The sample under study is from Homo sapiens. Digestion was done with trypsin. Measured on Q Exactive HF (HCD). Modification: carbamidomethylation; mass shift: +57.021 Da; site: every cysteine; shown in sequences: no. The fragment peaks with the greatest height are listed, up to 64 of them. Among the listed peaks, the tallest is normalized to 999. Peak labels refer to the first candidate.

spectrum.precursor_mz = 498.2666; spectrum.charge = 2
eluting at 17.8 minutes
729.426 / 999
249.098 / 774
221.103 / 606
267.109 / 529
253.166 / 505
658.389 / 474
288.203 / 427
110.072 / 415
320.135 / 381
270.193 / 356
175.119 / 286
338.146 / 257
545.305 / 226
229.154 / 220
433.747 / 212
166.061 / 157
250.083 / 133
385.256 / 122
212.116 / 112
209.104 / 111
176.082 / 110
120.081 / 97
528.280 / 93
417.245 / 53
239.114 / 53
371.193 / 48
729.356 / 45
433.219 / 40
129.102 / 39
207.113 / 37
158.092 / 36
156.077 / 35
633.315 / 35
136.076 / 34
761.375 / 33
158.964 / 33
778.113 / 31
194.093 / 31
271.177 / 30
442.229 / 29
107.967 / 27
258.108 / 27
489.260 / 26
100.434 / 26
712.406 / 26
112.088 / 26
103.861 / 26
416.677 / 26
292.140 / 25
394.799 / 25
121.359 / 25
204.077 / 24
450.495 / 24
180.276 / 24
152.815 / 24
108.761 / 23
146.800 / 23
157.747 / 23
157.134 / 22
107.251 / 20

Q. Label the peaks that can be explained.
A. 175.119 (y1 +R), 288.203 (y2 +L), 417.245 (y3 +E), 545.305 (y4 +Q), 658.389 (y5 +L), 729.426 (y6 +A), 433.747 (y7++ +H), 267.109 (b2 +EH), 338.146 (b3 +A), 158.092 (y1-NH3), 270.193 (y2-H2O), 271.177 (y2-NH3), 528.280 (y4-NH3), 712.406 (y6-NH3), 249.098 (b2-H2O), 320.135 (b3-H2O), 433.219 (b4-H2O), 239.114 (a2), 489.260 (prec-H2O++), 209.104 (int(HA)), 258.108 (int(QE)), 371.193 (int(LQE)), 442.229 (int(ALQE)), 110.072 (immonium H), 112.088 (immonium R-NH3)

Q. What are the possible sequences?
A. EHALQELR
Assignment confidence: near certain

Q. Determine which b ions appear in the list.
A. b2 and b3.

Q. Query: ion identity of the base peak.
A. The ion y6 accounts for m/z 729.426: the last 6 residues (ALQELR), charge 1+.